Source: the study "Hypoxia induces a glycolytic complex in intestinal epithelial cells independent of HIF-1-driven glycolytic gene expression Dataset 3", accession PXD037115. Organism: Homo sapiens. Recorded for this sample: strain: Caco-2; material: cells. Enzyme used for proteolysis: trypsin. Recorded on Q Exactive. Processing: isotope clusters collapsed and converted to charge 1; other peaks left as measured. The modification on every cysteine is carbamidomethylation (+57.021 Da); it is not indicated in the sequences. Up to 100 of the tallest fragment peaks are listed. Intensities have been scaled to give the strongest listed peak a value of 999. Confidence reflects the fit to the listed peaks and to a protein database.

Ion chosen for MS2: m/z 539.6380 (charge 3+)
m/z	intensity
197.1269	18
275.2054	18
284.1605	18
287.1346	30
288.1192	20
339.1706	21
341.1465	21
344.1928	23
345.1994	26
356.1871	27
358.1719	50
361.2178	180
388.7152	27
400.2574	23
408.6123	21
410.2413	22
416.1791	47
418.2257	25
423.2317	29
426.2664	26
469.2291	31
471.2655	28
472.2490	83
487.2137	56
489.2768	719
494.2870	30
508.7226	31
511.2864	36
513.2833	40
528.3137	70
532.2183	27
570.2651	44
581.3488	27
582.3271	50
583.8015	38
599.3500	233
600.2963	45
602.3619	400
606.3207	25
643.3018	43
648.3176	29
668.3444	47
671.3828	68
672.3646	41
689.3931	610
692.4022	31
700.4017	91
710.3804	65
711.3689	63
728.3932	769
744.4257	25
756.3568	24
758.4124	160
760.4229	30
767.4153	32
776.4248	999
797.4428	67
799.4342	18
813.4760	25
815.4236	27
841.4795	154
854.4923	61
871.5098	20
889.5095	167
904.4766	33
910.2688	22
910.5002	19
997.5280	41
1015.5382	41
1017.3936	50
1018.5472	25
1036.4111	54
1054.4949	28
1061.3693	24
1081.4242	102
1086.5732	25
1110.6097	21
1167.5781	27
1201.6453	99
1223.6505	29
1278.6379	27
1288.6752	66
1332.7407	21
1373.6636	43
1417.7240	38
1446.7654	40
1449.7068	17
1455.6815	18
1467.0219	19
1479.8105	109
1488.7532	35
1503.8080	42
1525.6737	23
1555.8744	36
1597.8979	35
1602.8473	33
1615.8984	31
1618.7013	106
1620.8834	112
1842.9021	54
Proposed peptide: LKASQAEISSLQSVR (99%)
PTMs: none
Molecular formula: C68H121N21O24
Error: +1.8 ppm
Matched intensity: 69%
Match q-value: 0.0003
Protein match: Golgin subfamily A member 3 (GOLGA3, Q08378)
Residues: 561-575
Protein's organism: Homo sapiens
Observed mass: 1615.892 Da
Residues the ladder does not order: K2-S4, V14-R15
Matched peaks: 287.1346 int(ASQ); 344.1928 y3-NH3; 345.1994 y6++; 356.1871 b7-NH3++; 358.1719 int(ASQA); 361.2178 y3; 388.7152 y7++; 400.2574 b4; 416.1791 int(SQAE); 471.2655 y4-H2O; 472.2490 y4-NH3; 489.2768 y4; 511.2864 b5-NH3; 528.3137 b5; 582.3271 b6-NH3; 599.3500 b6; 602.3619 y5; 671.3828 y6-H2O; 672.3646 b13++; 689.3931 y6; 700.4017 a7; 710.3804 b7-H2O; 711.3689 b7-NH3; 728.3932 b7; 758.4124 y7-H2O; 776.4248 y7; 813.4760 a8; 841.4795 b8; 889.5095 y8; 910.5002 b9-H2O; 997.5280 b10-H2O; 1015.5382 b10; 1018.5472 y9; 1110.6097 b11-H2O; 1503.8080 y14